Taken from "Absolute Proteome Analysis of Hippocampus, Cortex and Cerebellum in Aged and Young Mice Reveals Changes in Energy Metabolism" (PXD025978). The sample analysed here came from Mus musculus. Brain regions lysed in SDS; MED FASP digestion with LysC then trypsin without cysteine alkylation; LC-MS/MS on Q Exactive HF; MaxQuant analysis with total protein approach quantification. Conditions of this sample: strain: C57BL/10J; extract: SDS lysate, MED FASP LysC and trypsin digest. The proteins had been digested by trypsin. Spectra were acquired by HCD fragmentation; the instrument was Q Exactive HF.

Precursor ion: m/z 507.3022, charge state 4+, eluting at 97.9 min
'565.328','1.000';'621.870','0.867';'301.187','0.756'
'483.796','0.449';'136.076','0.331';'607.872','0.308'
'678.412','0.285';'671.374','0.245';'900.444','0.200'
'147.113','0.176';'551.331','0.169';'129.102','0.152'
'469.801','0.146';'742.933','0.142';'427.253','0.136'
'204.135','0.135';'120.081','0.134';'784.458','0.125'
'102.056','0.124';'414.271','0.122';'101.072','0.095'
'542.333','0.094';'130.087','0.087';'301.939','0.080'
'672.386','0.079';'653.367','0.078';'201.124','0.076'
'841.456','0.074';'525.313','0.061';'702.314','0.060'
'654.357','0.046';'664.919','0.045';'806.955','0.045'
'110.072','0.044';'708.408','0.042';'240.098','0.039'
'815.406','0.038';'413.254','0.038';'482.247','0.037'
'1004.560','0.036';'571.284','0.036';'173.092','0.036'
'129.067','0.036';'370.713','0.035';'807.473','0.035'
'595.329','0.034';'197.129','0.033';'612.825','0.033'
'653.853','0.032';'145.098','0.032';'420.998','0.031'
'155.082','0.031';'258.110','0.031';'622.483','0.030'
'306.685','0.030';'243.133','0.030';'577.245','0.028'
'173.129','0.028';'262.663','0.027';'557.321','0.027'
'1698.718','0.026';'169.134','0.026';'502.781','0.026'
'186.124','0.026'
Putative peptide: RLARDQLIYLLEQLPGK
Confidence in the match: very strong
Molecular formula: C92H156N26O25
Theoretical neutral mass: 2025.1735 Da
Precursor mass error: +3.1 ppm
Intensity explained: 72%
Cleavages seen: 12 of 16
Protein: Vacuolar protein sorting-associated protein 33B (Vps33b, P59016)
Organism: Mus musculus
Residues whose order the peaks leave open: R1-D5
Peak assignments: [(101.072, "immonium Q"), (102.056, "immonium E"), (129.102, "y_1-H2O"), (130.087, "y_1-NH3"), (136.076, "immonium Y"), (147.113, "y_1"), (155.082, "internal PG"), (186.124, "y_2-H2O"), (204.135, "y_2"), (240.098, "internal EQ-H2O"), (243.133, "internal LE"), (258.110, "internal EQ"), (301.187, "y_3"), (306.685, "b_5(2+)"), (370.713, "b_6(2+)"), (414.271, "y_4"), (427.253, "b_7(2+)"), (483.796, "b_8(2+)"), (542.333, "y_5"), (565.328, "b_9(2+)"), (595.329, "b_5-NH3"), (621.870, "b_10(2+)"), (653.367, "y_6-H2O"), (671.374, "y_6"), (678.412, "b_11(2+)"), (742.933, "b_12(2+)"), (784.458, "y_7"), (806.955, "b_13(2+)")]